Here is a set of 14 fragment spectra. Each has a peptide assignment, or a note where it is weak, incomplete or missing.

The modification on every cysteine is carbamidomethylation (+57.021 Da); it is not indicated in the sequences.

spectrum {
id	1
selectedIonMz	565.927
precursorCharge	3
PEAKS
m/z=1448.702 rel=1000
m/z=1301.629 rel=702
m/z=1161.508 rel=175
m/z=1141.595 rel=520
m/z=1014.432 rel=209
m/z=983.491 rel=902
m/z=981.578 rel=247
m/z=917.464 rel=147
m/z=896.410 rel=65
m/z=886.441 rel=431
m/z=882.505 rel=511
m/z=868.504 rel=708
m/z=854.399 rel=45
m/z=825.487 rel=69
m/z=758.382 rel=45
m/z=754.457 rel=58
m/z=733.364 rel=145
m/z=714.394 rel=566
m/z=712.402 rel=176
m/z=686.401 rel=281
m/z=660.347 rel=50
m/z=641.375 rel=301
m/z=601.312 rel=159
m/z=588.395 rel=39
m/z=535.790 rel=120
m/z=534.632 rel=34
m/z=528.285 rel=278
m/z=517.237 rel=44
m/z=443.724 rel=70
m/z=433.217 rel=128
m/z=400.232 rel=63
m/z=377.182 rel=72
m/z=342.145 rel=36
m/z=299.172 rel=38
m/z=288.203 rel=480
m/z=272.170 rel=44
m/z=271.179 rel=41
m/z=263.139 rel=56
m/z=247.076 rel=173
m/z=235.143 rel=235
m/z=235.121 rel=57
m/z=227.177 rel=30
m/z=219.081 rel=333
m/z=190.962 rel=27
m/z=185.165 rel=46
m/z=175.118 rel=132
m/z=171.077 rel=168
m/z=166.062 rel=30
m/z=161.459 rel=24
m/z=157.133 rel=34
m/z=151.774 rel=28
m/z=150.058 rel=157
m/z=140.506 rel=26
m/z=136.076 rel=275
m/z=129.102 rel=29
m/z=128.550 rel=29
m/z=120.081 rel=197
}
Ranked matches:
* DMFCAGRVPEEDLR at M+1 | near certain, 99%
Matched intensity: 34%
Species: Trichoplusia ni
Order not fixed by the main ion series: D1-M2, G6-V8, P9-D12
Explained peaks: 175.118 y1 +R, 288.203 y2 +L, 758.382 y6, 535.790 y9^2 +GRV, 1141.595 y10 +A, 1301.629 y11 +C, 1448.702 y12 +F, 247.076 b2 +DM, 271.179 y2-NH3, 219.081 a2, 120.081 immonium F

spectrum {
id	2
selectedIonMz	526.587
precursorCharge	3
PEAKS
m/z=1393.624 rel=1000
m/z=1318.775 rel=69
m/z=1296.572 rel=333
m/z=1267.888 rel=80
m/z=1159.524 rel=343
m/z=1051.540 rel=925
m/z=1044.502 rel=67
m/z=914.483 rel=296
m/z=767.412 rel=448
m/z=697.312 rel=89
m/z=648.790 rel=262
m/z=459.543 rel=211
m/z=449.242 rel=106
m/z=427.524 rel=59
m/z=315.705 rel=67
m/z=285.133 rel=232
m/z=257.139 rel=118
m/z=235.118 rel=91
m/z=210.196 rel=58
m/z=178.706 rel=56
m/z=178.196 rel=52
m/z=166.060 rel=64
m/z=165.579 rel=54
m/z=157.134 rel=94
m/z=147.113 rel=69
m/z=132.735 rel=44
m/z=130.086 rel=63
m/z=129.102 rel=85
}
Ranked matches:
* LAPHN(+0.98)SAWNHGSGTK | likely, 70%
* LAPHNSAWN(+0.98)HGSGTK | long shot, 15%
Too few site-determining ions to place the modification firmly.
Species: Trichoplusia ni
Explained peaks (top candidate): 147.113 y1 +K, 449.242 y5, 1044.502 y10, 1159.524 y11 +N(+0.98), 1296.572 y12 +H, 648.790 y12^2, 1393.624 y13 +P, 697.312 y13^2, 129.102 y1-H2O, 130.086 y1-NH3, 285.133 y6-NH3^2, 157.134 a2, 235.118 internal PH

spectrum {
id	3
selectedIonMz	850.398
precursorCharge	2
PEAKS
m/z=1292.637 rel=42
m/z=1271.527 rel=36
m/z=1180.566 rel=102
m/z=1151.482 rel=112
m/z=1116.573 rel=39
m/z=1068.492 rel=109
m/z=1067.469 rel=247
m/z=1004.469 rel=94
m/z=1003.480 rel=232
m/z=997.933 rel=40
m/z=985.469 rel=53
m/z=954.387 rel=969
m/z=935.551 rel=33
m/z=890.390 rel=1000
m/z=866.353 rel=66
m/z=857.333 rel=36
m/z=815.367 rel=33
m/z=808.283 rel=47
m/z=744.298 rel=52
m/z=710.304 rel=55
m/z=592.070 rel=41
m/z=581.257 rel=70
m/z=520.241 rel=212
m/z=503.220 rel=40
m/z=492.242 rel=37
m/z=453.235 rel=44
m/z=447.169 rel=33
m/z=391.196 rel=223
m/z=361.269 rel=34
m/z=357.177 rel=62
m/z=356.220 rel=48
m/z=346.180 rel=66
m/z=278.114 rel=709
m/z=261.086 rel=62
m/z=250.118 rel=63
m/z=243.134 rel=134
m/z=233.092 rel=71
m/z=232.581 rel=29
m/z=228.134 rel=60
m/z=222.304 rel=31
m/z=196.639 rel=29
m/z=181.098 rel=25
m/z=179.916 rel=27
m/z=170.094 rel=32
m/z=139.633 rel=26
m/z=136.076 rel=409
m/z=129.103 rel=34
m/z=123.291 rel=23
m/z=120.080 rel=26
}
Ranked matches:
* YNLEILPM(+15.99)ETW(+31.99)DK | very likely, 85%
Matched intensity: 80%
Order not fixed by the main ion series: Y1-N2, T10-K13
Explained peaks: 581.257 y4, 710.304 y5 +E, 857.333 y6 +M(+15.99), 954.387 y7 +P, 1067.469 y8 +L, 1180.566 y9 +I, 278.114 b2 +YN, 391.196 b3 +L, 520.241 b4 +E, 129.103 y1-H2O, 890.390 y7-CH4SO, 1003.480 y8-CH4SO, 261.086 b2-NH3, 503.220 b4-NH3, 250.118 a2, 492.242 a4, 228.134 internal NL, 243.134 internal LE, 356.220 internal LEI, 357.177 internal NLE, 808.283 internal PM(+15.99)ETW(+31.99)D, 136.076 immonium Y

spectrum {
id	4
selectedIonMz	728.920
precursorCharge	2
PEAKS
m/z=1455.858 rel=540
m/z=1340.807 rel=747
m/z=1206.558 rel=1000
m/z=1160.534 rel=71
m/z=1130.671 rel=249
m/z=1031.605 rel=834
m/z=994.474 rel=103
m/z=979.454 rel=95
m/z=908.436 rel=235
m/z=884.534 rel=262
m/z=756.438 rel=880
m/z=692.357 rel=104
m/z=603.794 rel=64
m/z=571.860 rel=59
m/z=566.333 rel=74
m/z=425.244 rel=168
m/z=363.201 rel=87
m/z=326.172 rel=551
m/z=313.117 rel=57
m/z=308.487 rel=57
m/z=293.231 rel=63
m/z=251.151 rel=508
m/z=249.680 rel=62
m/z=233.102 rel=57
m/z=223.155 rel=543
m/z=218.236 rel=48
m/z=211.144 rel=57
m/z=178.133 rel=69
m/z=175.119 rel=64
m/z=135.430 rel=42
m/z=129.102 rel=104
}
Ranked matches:
* DPLVFKPNELRK at M+1 | very likely, 90%
Matched intensity: 49%
Order not fixed by the main ion series: P2-L3, P7-K12
Explained peaks: 756.438 y6, 884.534 y7 +K, 1031.605 y8 +F, 1130.671 y9 +V, 1340.807 y11 +PL, 326.172 b3 +DPL, 425.244 b4 +V, 129.102 y1-H2O, 211.144 internal PL

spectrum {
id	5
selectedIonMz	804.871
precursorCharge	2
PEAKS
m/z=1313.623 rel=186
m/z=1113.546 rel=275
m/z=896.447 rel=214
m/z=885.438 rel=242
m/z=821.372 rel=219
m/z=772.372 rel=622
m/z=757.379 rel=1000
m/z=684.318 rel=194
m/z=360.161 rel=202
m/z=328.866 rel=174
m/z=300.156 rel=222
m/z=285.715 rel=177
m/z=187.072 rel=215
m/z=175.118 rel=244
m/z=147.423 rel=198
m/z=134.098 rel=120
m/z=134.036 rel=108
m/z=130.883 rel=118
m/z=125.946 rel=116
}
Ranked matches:
* GELMDLQHGSAFM(+15.99)R at M+1 | very likely, 90%
Matched intensity: 71%
Species: Trichoplusia ni
Order not fixed by the main ion series: G1-E2, M4-Q7, G9-M13
Explained peaks: 175.118 y1 +R, 684.318 y6, 821.372 y7 +H, 187.072 b2 +GE, 300.156 b3 +L, 757.379 y7-CH4SO, 885.438 y8-CH4SO, 1113.546 y10-CH4SO, 772.372 prec-CH4SO^2, 360.161 internal LMD

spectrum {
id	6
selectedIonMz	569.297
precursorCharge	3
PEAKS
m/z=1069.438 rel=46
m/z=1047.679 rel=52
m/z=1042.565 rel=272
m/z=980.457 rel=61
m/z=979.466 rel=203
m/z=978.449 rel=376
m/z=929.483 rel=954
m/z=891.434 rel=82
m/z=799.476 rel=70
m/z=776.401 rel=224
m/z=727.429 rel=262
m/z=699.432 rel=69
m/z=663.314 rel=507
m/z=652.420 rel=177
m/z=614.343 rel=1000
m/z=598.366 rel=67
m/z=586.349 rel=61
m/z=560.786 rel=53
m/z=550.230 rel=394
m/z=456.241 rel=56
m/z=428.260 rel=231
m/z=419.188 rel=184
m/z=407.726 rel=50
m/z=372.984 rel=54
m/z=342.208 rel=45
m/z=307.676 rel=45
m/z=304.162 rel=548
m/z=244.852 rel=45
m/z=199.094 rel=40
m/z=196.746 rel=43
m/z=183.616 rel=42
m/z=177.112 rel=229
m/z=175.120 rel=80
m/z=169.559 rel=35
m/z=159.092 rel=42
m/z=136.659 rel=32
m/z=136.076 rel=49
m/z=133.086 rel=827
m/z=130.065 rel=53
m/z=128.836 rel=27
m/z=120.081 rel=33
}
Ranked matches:
* RASLWLSDLLMDER at M+1 | near certain, 99%
Matched intensity: 70%
Order not fixed by the main ion series: R1-L4
Explained peaks: 175.120 y1 +R, 304.162 y2 +E, 419.188 y3 +D, 550.230 y4 +M, 663.314 y5 +L, 776.401 y6 +L, 891.434 y7 +D, 978.449 y8 +S, 428.260 b4, 614.343 b5 +W, 307.676 b5^2, 727.429 b6 +L, 407.726 b7^2 +S, 929.483 b8 +D, 1042.565 b9 +L, 456.241 b8-H2O^2, 586.349 a5, 699.432 a6, 159.092 immonium W

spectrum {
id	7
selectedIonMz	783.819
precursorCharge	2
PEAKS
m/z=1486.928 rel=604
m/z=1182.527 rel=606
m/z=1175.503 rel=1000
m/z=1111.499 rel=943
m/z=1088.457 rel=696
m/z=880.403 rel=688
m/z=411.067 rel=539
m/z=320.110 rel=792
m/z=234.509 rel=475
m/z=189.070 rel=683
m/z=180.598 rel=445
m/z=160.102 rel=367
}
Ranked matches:
* MGMASGSFEESM(+15.99)SAK at M+1 | very likely, 90%
Matched intensity: 57%
Species: Trichoplusia ni
Order not fixed by the main ion series: M1-G2, G6-K15
Explained peaks: 1088.457 y10, 1175.503 y11 +S, 189.070 b2 +MG, 320.110 b3 +M, 880.403 y8-CH4SO, 1182.527 y12-CH4SO

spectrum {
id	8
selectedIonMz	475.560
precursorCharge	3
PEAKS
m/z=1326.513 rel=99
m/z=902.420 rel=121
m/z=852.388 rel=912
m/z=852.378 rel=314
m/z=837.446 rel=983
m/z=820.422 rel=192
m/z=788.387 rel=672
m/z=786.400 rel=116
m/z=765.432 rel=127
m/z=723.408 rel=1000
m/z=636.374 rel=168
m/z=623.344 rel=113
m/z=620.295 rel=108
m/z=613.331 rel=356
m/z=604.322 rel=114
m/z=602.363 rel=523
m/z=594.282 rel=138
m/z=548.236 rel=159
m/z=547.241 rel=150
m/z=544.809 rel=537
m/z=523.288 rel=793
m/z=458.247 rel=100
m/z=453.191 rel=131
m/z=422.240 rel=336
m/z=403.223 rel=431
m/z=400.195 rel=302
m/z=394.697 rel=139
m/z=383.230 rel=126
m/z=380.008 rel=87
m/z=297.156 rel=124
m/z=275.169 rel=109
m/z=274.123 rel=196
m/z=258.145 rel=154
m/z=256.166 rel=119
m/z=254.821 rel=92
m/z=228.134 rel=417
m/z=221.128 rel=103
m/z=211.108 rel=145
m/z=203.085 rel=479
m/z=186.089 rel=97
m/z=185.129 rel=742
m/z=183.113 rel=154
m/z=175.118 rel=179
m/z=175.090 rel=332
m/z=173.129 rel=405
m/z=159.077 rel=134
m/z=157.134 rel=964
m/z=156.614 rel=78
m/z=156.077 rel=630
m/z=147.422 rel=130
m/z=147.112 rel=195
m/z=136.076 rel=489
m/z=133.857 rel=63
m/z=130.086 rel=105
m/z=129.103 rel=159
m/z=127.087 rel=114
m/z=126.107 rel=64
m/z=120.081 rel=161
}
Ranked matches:
* LAAMANPAHM(+15.99)PFH at M+1 | near certain, 98%
Matched intensity: 28%
Species: Trichoplusia ni
Order not fixed by the main ion series: L1-A2, M4-A5, P7-H9, P11-F12
Explained peaks: 156.077 y1 +H, 400.195 y3 +PF, 547.241 y4 +M(+15.99), 274.123 y4^2, 852.378 y7 +PAH, 185.129 b2 +LA, 256.166 b3 +A, 458.247 b5 +MA, 620.295 y5-CH4SO, 788.387 y7-CH4SO, 157.134 a2, 453.191 internal PAHM(+15.99), 120.081 immonium F

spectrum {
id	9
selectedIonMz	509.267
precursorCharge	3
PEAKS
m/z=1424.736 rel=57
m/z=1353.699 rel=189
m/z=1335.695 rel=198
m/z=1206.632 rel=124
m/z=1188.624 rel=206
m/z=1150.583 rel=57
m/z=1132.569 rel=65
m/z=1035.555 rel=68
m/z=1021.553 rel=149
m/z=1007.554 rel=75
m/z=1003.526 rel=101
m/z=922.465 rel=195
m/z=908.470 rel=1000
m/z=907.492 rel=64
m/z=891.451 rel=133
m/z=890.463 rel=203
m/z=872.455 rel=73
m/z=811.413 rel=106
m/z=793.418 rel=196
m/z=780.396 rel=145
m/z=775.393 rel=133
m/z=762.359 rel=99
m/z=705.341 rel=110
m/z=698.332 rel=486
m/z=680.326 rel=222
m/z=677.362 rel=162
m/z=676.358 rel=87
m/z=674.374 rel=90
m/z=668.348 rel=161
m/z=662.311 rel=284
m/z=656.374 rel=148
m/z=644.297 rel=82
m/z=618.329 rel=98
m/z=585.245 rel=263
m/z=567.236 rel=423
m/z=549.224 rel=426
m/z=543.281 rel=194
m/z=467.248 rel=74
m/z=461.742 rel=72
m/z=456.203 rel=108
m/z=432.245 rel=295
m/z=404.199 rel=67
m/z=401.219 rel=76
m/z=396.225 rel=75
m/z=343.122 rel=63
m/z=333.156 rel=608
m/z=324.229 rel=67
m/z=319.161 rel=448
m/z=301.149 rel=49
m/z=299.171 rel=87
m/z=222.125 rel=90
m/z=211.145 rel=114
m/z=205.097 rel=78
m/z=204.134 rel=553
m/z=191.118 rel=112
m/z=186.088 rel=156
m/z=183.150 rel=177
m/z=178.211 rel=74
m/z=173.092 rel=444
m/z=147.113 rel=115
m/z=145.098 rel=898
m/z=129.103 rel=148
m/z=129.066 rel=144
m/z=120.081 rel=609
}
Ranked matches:
* TAFGQLPILEIDGK with an aluminium ion in place of three protons (+23.958 Da) (unlocalised) | very likely, 90%
Species: Trichoplusia ni
Explained peaks: 147.113 y1 +K, 204.134 y2 +G, 319.161 y3 +D, 432.245 y4 +I, 585.245 y5 +E(+23.96), 698.332 y6 +L, 811.413 y7 +I, 908.470 y8 +P, 1021.553 y9 +L, 1206.632 y11 +GQ, 1353.699 y12 +F, 1424.736 y13 +A, 173.092 b2 +TA, 618.329 b6, 129.103 y1-H2O, 301.149 y3-H2O, 567.236 y5-H2O, 680.326 y6-H2O, 890.463 y8-H2O, 1188.624 y11-H2O, 1335.695 y12-H2O, 668.348 y12-H2O^2, 145.098 a2, 183.150 internal LP-CO, 186.088 internal GQ, 205.097 internal FG, 211.145 internal LP, 299.171 internal GQL, 324.229 internal LPI, 333.156 internal FGQ, 396.225 internal GQLP, 705.341 internal PILE(+23.96)ID, 120.081 immonium F

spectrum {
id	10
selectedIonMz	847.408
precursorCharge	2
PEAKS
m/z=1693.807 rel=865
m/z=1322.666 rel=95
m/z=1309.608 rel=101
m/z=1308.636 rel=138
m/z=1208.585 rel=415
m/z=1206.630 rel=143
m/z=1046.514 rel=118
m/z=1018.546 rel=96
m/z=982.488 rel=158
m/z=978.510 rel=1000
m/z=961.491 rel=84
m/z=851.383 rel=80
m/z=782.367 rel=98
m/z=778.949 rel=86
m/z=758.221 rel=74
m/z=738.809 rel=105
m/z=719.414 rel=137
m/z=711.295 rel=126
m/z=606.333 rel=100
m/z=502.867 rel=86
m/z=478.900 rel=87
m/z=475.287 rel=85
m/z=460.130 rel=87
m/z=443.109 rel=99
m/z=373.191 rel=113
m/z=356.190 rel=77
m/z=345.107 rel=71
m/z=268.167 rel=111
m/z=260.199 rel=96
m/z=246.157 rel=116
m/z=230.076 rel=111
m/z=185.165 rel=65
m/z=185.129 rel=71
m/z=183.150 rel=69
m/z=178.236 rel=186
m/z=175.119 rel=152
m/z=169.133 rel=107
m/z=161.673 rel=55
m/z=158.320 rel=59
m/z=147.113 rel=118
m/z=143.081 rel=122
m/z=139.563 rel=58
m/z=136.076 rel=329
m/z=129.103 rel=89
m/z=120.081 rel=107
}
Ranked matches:
* AADNNDIMQLMNTIK at M+2 | likely, 75%
* AADNN(+0.98)DIMQLMNTIK at M+1 | long shot, 15%
* AADN(+0.98)NDIMQLMNTIK at M+1 | long shot, 10%
The 1 Da shift has two readings: isotope or deamidation.
Species: Trichoplusia ni
Explained peaks (top candidate): 147.113 y1 +K, 260.199 y2 +I, 475.287 y4 +NT, 606.333 y5 +M, 719.414 y6 +L, 978.510 y8 +MQ, 1206.630 y10 +DI, 143.081 b2 +AA, 129.103 y1-H2O, 961.491 y8-NH3, 373.191 internal IMQ

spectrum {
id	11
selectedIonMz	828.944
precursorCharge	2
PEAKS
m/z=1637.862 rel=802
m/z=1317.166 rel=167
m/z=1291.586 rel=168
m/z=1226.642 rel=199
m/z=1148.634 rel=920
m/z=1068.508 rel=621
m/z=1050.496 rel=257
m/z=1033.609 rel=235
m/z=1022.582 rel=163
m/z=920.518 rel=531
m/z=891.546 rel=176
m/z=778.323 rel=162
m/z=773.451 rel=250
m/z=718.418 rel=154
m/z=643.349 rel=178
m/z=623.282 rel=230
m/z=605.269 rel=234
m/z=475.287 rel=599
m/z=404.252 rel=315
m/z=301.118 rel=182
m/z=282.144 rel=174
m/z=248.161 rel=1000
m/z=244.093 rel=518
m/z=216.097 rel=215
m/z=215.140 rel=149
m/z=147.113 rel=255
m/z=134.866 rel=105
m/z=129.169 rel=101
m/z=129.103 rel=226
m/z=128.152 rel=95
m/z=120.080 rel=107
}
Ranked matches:
* EIGAHDLFGQIAGVTK at M+1 | near certain, 99%
Matched intensity: 66%
Species: Trichoplusia ni
Order not fixed by the main ion series: E1-A4, G9-Q10, G13-V14
Explained peaks: 147.113 y1 +K, 248.161 y2 +T, 404.252 y4 +GV, 475.287 y5 +A, 773.451 y8 +GQI, 920.518 y9 +F, 1033.609 y10 +L, 1148.634 y11 +D, 643.349 y12^2 +H, 623.282 b6, 1068.508 b10, 129.103 y1-H2O, 282.144 b3-H2O, 605.269 b6-H2O, 1050.496 b10-H2O, 215.140 a2, 120.080 immonium F

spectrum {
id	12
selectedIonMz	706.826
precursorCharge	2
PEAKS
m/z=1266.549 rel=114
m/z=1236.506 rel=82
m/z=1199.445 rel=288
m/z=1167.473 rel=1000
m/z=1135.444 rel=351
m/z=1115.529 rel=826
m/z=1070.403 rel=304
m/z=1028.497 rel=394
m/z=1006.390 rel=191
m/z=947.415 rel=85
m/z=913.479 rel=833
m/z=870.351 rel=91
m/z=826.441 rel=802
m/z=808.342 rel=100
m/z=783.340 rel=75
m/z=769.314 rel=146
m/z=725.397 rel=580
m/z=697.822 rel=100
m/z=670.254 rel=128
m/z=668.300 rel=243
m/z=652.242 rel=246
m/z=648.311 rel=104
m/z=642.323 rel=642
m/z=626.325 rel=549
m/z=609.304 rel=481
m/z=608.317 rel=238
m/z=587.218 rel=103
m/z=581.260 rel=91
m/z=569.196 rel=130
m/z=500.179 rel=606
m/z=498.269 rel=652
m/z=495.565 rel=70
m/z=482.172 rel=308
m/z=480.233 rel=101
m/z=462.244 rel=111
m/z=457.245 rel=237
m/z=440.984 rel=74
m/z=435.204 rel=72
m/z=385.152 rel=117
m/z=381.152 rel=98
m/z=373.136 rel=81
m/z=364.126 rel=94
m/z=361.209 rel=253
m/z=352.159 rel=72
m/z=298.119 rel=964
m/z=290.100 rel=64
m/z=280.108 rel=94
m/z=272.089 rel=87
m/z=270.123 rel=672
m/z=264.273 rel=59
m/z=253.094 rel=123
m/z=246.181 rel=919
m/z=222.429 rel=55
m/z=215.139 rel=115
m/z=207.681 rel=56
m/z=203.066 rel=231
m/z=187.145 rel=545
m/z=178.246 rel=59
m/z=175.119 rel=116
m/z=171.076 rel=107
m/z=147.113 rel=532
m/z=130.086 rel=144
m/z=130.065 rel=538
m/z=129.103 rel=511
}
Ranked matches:
* (-18.01)-EWSDSTVQHDVK | likely, 75%
Explained peaks: 147.113 y1 +K, 246.181 y2 +V, 361.209 y3 +D, 498.269 y4 +H, 626.325 y5 +Q, 725.397 y6 +V, 826.441 y7 +T, 913.479 y8 +S, 457.245 y8^2, 1028.497 y9 +D, 1115.529 y10 +S, 298.119 b2 +(-18.01)-EW, 385.152 b3 +S, 500.179 b4 +D, 587.218 b5 +S, 1167.473 b10, 1266.549 b11 +V, 129.103 y1-H2O, 130.086 y1-NH3, 608.317 y5-H2O, 609.304 y5-NH3, 280.108 b2-H2O, 482.172 b4-H2O, 569.196 b5-H2O, 670.254 b6-H2O, 769.314 b7-H2O, 270.123 a2, 697.822 prec-H2O^2, 203.066 internal SD, 253.094 internal HD, 272.089 internal SDS-H2O, 290.100 internal SDS, 381.152 internal QHD

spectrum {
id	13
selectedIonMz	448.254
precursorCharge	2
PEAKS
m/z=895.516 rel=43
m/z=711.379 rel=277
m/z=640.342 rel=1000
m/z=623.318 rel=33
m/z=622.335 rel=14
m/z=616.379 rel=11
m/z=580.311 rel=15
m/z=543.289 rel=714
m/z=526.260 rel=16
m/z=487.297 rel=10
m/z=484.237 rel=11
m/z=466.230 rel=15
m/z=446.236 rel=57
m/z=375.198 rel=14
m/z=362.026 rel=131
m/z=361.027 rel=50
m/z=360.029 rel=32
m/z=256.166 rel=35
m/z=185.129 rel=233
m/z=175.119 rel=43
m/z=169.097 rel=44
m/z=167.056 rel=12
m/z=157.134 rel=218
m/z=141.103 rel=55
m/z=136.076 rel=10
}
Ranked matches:
* ALAPPAAER | near certain, 99%
Matched intensity: 89%
Species: Trichoplusia ni
Order not fixed by the main ion series: A1-L2, A7-E8
Explained peaks: 175.119 y1 +R, 375.198 y3 +AE, 446.236 y4 +A, 543.289 y5 +P, 640.342 y6 +P, 711.379 y7 +A, 185.129 b2 +AL, 256.166 b3 +A, 526.260 y5-NH3, 622.335 y6-H2O, 623.318 y6-NH3, 157.134 a2, 141.103 internal AP-CO, 169.097 internal AP, 466.230 internal PPAAE

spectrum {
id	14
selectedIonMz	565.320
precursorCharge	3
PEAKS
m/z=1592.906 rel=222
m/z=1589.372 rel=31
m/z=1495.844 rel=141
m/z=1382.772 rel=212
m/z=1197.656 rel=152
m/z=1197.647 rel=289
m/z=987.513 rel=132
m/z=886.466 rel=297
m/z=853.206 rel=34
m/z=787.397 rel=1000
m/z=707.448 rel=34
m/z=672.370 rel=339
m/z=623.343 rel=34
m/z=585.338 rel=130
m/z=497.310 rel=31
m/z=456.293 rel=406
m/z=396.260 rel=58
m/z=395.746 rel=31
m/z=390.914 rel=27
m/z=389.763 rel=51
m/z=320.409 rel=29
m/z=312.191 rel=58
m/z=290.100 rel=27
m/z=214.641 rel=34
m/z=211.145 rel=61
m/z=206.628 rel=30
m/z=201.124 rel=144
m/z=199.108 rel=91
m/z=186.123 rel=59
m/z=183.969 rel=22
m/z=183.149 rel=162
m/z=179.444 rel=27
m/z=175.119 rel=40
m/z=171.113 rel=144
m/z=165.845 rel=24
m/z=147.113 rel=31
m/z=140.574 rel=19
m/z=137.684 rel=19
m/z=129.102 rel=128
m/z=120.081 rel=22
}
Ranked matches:
* TPIGKPLTVN(+0.98)SEPLAR | near certain, 99%
Matched intensity: 85%
Species: Trichoplusia ni
Order not fixed by the main ion series: G4-K5, P6-L7, P13-A15
Explained peaks: 175.119 y1 +R, 456.293 y4 +PLA, 585.338 y5 +E, 672.370 y6 +S, 787.397 y7 +N(+0.98), 886.466 y8 +V, 987.513 y9 +T, 1197.647 y11 +PL, 1382.772 y13 +GK, 1495.844 y14 +I, 1592.906 y15 +P, 199.108 b2 +TP, 312.191 b3 +I, 497.310 b5 +GK, 707.448 b7 +PL, 395.746 b8-H2O^2, 171.113 a2, 183.149 internal PI-CO, 186.123 internal GK, 201.124 internal TV, 211.145 internal PI, 396.260 internal PIGK

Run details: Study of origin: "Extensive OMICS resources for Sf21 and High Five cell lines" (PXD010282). The study's record names Spodoptera frugiperda and Trichoplusia ni. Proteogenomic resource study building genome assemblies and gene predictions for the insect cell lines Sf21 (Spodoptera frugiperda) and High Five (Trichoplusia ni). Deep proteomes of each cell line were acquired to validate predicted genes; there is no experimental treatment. The peptides result from digestion with trypsin. Where isotope peaks gave a fragment's charge, it was converted to its singly charged m/z.